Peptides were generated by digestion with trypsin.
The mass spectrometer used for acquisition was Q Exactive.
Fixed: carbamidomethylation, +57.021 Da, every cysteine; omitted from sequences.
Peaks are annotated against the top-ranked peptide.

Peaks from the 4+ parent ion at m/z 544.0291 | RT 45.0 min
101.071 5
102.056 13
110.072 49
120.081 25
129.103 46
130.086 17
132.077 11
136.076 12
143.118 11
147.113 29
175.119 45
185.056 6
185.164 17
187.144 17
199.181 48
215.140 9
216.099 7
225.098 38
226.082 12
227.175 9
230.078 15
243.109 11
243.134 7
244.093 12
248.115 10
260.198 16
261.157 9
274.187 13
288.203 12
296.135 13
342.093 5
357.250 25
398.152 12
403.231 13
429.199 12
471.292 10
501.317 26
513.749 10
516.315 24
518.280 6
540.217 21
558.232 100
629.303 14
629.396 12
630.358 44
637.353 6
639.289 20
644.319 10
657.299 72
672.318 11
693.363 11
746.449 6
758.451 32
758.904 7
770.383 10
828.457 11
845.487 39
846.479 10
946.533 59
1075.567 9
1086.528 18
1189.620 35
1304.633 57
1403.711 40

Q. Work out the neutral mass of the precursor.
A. 2172.087 Da = 4 × (m/z − 1.00728).

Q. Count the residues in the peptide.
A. Length: 19 residues.

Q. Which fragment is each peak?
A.
E immonium	102.056
H immonium	110.072
F immonium	120.081
y1	175.119
NE-CO internal	216.099
b2	225.098
NE-H2O internal	226.082
DN internal	230.078
NE internal	244.093
y2	288.203
b3	296.135
y4	501.317
b5-H2O	540.217
b5	558.232
b17 3+	629.303
y5	630.358
b6-H2O	639.289
y11-NH3 2+	644.319
b6	657.299
y12-H2O 2+	693.363
y6	758.451
y13 2+	758.904
b7	770.383
y7-NH3	828.457
y7	845.487
y8	946.533
y9	1075.567
y10	1189.620
y11	1304.633
y12	1403.711

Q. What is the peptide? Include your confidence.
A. HSAFDVLVDNETSKENVIR
ID confidence: 0.99
Other possibilities: none found

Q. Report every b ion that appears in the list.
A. b2, b3, b5, b6, b7 and b17.